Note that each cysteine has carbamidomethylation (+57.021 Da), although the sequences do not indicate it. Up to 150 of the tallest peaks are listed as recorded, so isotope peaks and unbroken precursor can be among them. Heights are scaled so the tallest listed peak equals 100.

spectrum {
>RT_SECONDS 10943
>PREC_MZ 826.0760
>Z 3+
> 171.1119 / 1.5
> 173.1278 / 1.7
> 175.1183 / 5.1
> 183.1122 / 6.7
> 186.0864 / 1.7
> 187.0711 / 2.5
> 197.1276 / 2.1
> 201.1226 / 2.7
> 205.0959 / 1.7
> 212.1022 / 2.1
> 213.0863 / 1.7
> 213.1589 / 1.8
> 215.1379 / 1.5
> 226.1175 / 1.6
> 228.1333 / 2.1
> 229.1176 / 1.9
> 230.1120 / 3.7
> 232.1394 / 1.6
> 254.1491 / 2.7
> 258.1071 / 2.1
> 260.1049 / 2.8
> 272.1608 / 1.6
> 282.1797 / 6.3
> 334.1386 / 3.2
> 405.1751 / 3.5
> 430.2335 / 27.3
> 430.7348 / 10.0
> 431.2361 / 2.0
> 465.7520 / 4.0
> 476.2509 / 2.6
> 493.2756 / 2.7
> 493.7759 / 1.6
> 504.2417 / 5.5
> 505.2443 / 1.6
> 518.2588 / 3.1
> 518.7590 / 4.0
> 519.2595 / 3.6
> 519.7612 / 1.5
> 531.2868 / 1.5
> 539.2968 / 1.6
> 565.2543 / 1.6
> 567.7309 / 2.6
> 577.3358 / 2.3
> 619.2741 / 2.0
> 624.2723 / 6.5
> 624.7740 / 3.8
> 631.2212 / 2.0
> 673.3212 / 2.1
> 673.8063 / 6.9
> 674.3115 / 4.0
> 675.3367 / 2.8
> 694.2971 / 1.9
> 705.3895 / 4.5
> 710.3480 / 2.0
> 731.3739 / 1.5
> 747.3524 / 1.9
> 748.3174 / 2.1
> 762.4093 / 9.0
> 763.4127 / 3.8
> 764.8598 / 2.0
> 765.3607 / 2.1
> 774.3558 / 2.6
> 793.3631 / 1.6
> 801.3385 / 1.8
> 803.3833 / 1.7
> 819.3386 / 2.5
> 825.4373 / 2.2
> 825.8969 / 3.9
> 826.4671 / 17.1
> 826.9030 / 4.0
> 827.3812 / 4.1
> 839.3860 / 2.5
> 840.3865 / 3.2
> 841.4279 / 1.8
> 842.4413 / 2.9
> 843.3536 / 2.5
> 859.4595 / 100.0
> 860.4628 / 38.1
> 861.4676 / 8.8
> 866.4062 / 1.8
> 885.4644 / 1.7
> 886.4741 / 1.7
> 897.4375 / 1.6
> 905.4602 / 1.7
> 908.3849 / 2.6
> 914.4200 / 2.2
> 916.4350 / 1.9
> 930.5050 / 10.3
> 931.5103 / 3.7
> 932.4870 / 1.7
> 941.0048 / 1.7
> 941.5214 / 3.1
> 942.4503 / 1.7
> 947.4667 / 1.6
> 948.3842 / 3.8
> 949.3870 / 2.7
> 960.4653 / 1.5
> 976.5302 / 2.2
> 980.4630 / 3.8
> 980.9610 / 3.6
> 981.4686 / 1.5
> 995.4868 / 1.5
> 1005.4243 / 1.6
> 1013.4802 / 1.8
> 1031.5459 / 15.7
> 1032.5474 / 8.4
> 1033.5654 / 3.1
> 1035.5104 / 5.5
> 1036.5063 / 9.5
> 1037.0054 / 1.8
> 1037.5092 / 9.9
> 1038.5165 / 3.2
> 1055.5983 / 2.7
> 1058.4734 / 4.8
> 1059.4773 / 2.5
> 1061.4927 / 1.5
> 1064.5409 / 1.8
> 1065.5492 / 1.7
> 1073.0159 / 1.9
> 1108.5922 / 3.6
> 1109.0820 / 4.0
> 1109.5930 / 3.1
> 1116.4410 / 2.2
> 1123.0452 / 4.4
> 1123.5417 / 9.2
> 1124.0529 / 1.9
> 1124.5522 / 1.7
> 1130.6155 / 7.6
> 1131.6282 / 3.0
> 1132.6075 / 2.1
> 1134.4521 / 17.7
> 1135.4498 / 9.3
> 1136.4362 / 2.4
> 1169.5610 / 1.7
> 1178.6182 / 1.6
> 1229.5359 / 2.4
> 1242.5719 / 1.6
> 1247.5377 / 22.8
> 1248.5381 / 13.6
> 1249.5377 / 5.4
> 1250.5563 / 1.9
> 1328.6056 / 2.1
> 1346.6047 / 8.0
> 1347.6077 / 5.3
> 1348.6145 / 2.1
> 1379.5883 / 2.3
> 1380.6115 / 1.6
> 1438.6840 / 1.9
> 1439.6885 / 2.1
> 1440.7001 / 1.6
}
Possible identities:
  FGEAVDEAEGELVVTAPGGASTTLR | 99%
Monoisotopic mass: 2475.2129 Da; Error: -2.7 ppm; Intensity explained: 61%; Bonds covered: 19 of 24; Order taken from the database: F1-G2, G19-A20, S21-L24
Peak assignments: 171.1119 = internal AV, 173.1278 = internal VT-28, 175.1183 = y1, 183.1122 = internal VT-18, 186.0864 = internal GGA, 187.0711 = internal GE, 197.1276 = internal TL-18, 201.1226 = internal VT, 205.0959 = b2, 212.1022 = internal PGG, 213.1589 = internal LV, 215.1379 = internal TL, 226.1175 = internal APG, 254.1491 = internal VTA-18, 258.1071 = internal GEA, 272.1608 = internal VTA, 334.1386 = b3, 405.1751 = b4, 430.2335 = y9^2+, 430.7348 = y9^2+ M+1, 431.2361 = y9^2+ M+2, 465.7520 = y10^2+, 476.2509 = a5, 504.2417 = b5, 505.2443 = b5 M+1, 577.3358 = y5, 619.2741 = b6, 705.3895 = y7, 748.3174 = b7, 762.4093 = y8, 763.4127 = y8 M+1, 801.3385 = b8-18, 819.3386 = b8, 842.4413 = y9-17, 859.4595 = y9, 860.4628 = y9 M+1, 861.4676 = y9 M+2, 930.5050 = y10, 931.5103 = y10 M+1, 948.3842 = b9, 949.3870 = b9 M+1, 1005.4243 = b10, 1031.5459 = y11, 1032.5474 = y11 M+1, 1116.4410 = b11-18, 1130.6155 = y12, 1131.6282 = y12 M+1, 1134.4521 = b11, 1135.4498 = b11 M+1, 1229.5359 = b12-18, 1247.5377 = b12, 1248.5381 = b12 M+1, 1249.5377 = b12 M+2, 1328.6056 = b13-18, 1346.6047 = b13, 1347.6077 = b13 M+1, 1348.6145 = b13 M+2

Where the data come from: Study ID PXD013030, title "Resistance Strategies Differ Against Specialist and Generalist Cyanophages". Recorded for this sample: organism: Synechococcus; treatment: cyanophage infection. The proteins were cleaved with trypsin. The fragmentation method was HCD, and the measurements were made on Q Exactive.